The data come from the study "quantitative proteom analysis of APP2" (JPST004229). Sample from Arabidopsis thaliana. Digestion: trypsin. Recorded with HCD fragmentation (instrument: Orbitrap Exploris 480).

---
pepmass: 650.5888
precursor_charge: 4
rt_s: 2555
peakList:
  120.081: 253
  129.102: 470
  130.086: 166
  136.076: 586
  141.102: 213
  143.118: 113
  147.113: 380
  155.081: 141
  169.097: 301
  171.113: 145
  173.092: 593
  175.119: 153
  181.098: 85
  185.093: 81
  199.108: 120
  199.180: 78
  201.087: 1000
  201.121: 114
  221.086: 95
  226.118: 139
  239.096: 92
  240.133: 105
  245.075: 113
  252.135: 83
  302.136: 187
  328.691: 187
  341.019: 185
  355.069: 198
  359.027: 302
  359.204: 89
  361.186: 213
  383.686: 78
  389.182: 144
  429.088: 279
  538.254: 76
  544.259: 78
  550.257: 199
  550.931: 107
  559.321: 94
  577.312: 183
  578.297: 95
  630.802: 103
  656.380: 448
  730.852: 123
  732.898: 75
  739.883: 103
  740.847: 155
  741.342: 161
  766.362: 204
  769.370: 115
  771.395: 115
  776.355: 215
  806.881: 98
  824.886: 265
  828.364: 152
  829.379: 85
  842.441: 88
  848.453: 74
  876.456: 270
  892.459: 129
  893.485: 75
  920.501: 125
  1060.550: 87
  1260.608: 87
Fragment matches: y1 (175.119), y3 (359.204), y5 (559.321), y6 (656.380), y6++ (328.691), y7 (771.395), y8 (842.441), b5 (577.312), b8 (876.456), b13++ (730.852), b14++ (766.362), imm. Y (136.076)
Candidates:
1. RLSGYPTTPKEDDALLADPSLSPR [90%]
Theoretical neutral mass: 2598.3289 Da | Mass error: -1.1 ppm | Intensity explained: 22% | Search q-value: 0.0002 | Order not shown by the fragments: R1-Y5, P6-T8, P9-D13, S20-L21, S22-P23